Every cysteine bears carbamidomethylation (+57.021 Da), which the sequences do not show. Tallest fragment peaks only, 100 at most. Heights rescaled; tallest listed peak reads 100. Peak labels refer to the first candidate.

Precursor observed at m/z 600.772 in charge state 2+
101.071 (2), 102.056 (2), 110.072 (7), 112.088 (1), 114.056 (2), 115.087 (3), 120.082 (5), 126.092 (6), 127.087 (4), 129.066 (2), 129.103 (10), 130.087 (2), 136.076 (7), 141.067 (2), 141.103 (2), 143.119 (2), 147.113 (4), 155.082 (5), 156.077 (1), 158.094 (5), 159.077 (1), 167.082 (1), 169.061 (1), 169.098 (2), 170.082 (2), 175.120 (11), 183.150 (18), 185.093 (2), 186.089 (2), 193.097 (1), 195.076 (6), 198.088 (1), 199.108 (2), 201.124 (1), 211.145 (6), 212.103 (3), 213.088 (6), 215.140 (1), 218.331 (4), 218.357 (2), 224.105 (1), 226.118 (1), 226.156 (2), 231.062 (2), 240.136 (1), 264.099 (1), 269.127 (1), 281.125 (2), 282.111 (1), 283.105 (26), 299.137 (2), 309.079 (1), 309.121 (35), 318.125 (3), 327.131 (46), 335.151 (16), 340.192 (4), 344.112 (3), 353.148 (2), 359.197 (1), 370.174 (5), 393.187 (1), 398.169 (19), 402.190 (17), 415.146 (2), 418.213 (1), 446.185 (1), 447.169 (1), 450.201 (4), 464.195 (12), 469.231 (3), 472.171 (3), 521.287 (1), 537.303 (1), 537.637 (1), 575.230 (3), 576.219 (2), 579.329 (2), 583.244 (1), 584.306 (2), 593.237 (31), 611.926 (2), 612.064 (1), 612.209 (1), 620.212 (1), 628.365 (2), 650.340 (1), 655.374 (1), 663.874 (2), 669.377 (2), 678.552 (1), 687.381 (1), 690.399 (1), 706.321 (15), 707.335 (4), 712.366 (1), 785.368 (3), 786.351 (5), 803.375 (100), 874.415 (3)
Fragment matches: 175.120 y1, 335.151 y2, 464.195 y3, 593.237 y4, 706.321 y5, 803.375 y6, 402.190 y6^2, 874.415 y7, 213.088 b2, 327.131 b3, 398.169 b4, 158.094 y1-NH3, 318.125 y2-NH3, 446.185 y3-H2O, 447.169 y3-NH3, 575.230 y4-H2O, 785.368 y6-H2O, 786.351 y6-NH3, 393.187 y6-H2O^2, 195.076 b2-H2O, 309.121 b3-H2O, 185.093 a2, 299.137 a3, 370.174 a4, 141.103 internal-AP-CO, 169.098 internal-AP, 183.150 internal-PI-CO, 186.089 internal-NA, 211.145 internal-PI, 340.192 internal-PIE, 469.231 internal-PIEE, 101.071 immonium Q, 102.056 immonium E, 112.088 immonium R-NH3, 707.335 y5 isotope
Suggested sequence: [Gln->pyro-Glu]-QTNAPIEECR (uncertain) or [Gln->pyro-Glu]-QTNAPLEECR (uncertain)
Observed mass: 1199.529 Da

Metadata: Species sampled: Zea mays. enzyme=trypsin. For these measurements the instrument was Q Exactive Plus and fragmentation was done by HCD.